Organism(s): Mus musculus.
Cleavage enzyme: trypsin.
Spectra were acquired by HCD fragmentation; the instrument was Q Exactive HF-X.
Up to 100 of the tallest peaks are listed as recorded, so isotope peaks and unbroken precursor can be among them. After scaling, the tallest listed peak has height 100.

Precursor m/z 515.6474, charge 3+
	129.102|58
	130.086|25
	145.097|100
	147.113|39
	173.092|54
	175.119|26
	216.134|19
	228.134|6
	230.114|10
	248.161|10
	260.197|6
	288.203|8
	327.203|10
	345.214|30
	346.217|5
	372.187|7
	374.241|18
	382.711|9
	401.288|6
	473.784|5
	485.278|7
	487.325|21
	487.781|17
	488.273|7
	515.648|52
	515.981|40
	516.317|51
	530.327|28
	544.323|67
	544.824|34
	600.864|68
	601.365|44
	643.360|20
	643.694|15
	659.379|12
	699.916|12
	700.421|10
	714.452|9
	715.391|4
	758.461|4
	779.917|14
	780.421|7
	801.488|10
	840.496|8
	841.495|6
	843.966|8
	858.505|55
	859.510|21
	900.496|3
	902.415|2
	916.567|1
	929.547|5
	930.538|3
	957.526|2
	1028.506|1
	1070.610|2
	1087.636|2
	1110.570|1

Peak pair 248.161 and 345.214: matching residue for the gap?
The residue mass of proline (P) is 97.053, which matches the gap of 97.053.

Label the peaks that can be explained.
y1-H2O = 129.10, y1-NH3 = 130.09, y1 = 147.11, y2 = 248.16, y3-H2O = 327.20, y3 = 345.21, y3 13C = 346.22, b6++ = 382.71, b8++ = 487.78, precursor+++ = 515.65, precursor+++ 13C = 515.98, precursor+++ 13C2 = 516.32, b9++ = 544.32, b9++ 13C = 544.82, b10++ = 600.86, b10++ 13C = 601.37, b12++ = 699.92, b12++ 13C = 700.42, b8-NH3 = 957.53, b9-NH3 = 1070.61, b9 = 1087.64

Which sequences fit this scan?
QRPRPEPLIIPTK, probability 0.99
Probable co-eluting peptide: TAGSQVINLK, charge 2, m/z 515.80; its peaks: b2 = 173.09, b3 = 230.11, y2 = 260.20, y3 = 374.24, y4 = 487.33, y6 = 714.45, y7 = 801.49, y8 = 858.51, y9 = 929.55